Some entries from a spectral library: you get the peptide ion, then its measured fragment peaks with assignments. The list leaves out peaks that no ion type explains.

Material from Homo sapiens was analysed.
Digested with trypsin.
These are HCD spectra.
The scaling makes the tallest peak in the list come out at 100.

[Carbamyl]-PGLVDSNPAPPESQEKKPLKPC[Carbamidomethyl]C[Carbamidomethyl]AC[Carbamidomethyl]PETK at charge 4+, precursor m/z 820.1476
129.102 14 <y1-H2O>
141.066 12 <b1>
141.102 11 <PA-CO internal>
169.097 10 <PA internal>
175.072 3 <DS-CO internal>
187.108 3 <VD-CO internal>
198.087 100 <b2>
203.067 3 <DS internal>
212.103 6 <NP internal>
215.103 7 <VD internal>
230.151 3 <y2-H2O>
248.160 17 <y2>
283.141 3 <NPA internal>
283.176 56 <a3>
311.171 92 <b3>
317.110 5 <DSN internal>
339.239 9 <KPL internal>
370.174 3 <SNPA internal>
410.239 27 <b4>
414.163 9 <DSNP internal>
416.177 6 <VDSN internal>
474.255 22 <y4>
525.265 7 <b5>
561.719 12 <y9^2>
571.235 3 <PESQE internal>
668.292 7 <PPESQE internal>
699.335 6 <PESQEK internal>
730.842 6 <y12^2>
731.342 10 <y12^2+i>
763.038 8 <y19^3>
795.385 75 <y20^3>
851.418 5 <y22^3>
858.938 5 <y14^2>
991.468 6 <b10>
1031.012 5 <y17^2>
1031.507 7 <y17^2+i>
1122.437 41 <y9>
1144.042 12 <y19^2>
1184.072 6 <y20-NH3^2>
1192.573 42 <y20^2>
1276.617 11 <y22^2>
1277.117 20 <y22^2+i>
1460.673 14 <y12>
1588.770 3 <y13>
Posterior probability: 99%

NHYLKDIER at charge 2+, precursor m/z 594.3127
136.076 5 <imm Y>
157.109 2 <y1-H2O>
158.093 2 <y1-NH3>
175.119 28 <y1>
216.134 2 <KD-CO internal>
224.115 14 <a2>
235.083 63 <b2-NH3>
244.129 2 <KD internal>
252.109 78 <b2>
273.135 7 <HY-CO internal>
287.135 2 <y2-NH3>
301.130 9 <HY internal>
304.162 4 <y2>
357.214 2 <LKD internal>
397.162 3 <b3-H2O>
398.146 13 <b3-NH3>
415.173 28 <b3>
417.246 35 <y3>
468.761 3 <y7^2>
511.231 3 <b4-NH3>
515.247 3 <y4-NH3>
520.277 5 <YLKD internal>
528.257 3 <b4>
532.273 15 <y4>
537.291 22 <y8^2>
585.799 19 <parent-NH3^2>
643.342 4 <y5-NH3>
660.368 32 <y5>
753.367 1 <b6-H2O>
754.351 1 <b6-NH3>
756.427 4 <y6-NH3>
771.378 2 <b6>
773.452 59 <y6>
918.502 2 <y7-H2O>
919.490 7 <y7-NH3>
936.516 100 <y7>
Posterior probability: 99%

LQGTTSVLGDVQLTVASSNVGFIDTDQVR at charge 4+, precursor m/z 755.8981
101.072 11 <imm Q>
120.082 62 <imm F>
143.119 3 <LG-CO internal>
171.114 7 <LG internal>
173.129 15 <TV-CO internal>
175.120 18 <y1>
185.166 18 <VL-CO internal>
187.109 6 <SV internal>
187.145 11 <LT-CO internal>
197.130 9 <LT-H2O internal>
200.141 3 <VQ-CO internal>
201.125 13 <TV internal>
202.084 6 <SN internal>
213.161 12 <VL internal>
215.140 11 <LT internal>
225.125 6 <b2-NH3>
228.136 13 <VQ internal>
229.120 7 <ID internal>
233.166 8 <FI-CO internal>
242.151 17 <b2>
261.160 3 <FI internal>
272.162 5 <TVA internal>
274.189 5 <y2>
286.142 7 <LGD internal>
296.199 7 <LTV-H2O internal>
314.209 8 <LTV internal>
325.187 10 <QLT-H2O internal>
343.200 5 <QLT internal>
357.216 5 <SVLG internal>
388.185 3 <QGTT internal>
400.221 3 <b4>
402.248 16 <y3>
414.716 5 <y7-H2O^2>
517.277 12 <y4>
618.324 35 <y5>
669.359 13 <b7-H2O>
687.371 21 <b7>
715.343 6 <y6-H2O>
733.351 100 <y6>
782.446 8 <b8-H2O>
800.457 13 <b8>
846.436 57 <y7>
972.505 26 <b10>
993.507 26 <y8>
1050.527 96 <y9>
1071.572 7 <b11>
1149.599 10 <y10>
1181.624 6 <b12-H2O>
1199.629 10 <b12>
1263.637 7 <y11>
1350.675 6 <y12>
1395.748 3 <b14-H2O>
1437.704 7 <y13>
1508.736 7 <y14>
Posterior probability: 98%